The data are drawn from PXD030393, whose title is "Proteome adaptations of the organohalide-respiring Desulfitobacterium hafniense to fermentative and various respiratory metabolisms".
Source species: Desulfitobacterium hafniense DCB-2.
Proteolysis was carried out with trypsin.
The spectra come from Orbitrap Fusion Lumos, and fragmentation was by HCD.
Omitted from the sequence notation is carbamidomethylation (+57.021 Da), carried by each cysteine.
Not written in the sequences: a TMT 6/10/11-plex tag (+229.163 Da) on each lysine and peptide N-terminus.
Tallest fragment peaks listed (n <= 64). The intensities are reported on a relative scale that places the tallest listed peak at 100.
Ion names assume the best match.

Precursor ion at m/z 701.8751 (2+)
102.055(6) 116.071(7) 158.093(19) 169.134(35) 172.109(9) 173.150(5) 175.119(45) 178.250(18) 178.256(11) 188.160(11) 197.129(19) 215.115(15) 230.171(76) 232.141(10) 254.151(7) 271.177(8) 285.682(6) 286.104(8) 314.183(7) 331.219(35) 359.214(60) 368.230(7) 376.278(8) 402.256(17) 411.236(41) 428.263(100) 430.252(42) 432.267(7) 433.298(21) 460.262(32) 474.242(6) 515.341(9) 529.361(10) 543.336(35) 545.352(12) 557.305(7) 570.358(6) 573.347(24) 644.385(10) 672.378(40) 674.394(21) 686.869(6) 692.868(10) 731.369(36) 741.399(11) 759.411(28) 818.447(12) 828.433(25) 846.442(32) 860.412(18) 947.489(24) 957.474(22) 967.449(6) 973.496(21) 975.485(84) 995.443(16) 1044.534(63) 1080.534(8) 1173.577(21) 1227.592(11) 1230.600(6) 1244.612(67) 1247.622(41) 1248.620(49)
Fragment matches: 102.055 imm. E, 158.093 y1-NH3, 169.134 int(PV-CO), 175.119 y1, 197.129 int(PV), 215.115 y2-NH3, 230.171 tag ion, 232.141 y2, 254.151 int(PVG), 314.183 y3-NH3, 331.219 a1, 359.214 b1, 402.256 a2, 411.236 y4-NH3, 428.263 y4, 430.252 b2, 515.341 a3, 543.336 b3, 557.305 y5, 644.385 a4, 672.378 b4, 692.868 p-H2O^2, 731.369 y7, 741.399 b5-H2O, 759.411 b5, 818.447 a6, 828.433 b6-H2O, 846.442 b6, 860.412 y8, 947.489 a7, 957.474 b7-H2O, 973.496 y9, 975.485 b7, 1044.534 y10
Peptide call: EALQ(deam)SSEPVGR
P(correct): 0.99
Monoisotopic mass: 1401.7303 Da; Intensity explained: 68%; Cleavages seen: 9 of 10; Source protein: YicC family protein (Dhaf_3896, B8FSC4); Position in protein: 232-242; Protein's organism: Desulfitobacterium hafniense; Measured neutral mass: 1401.736 Da; Residues whose order the peaks leave open: P8-V9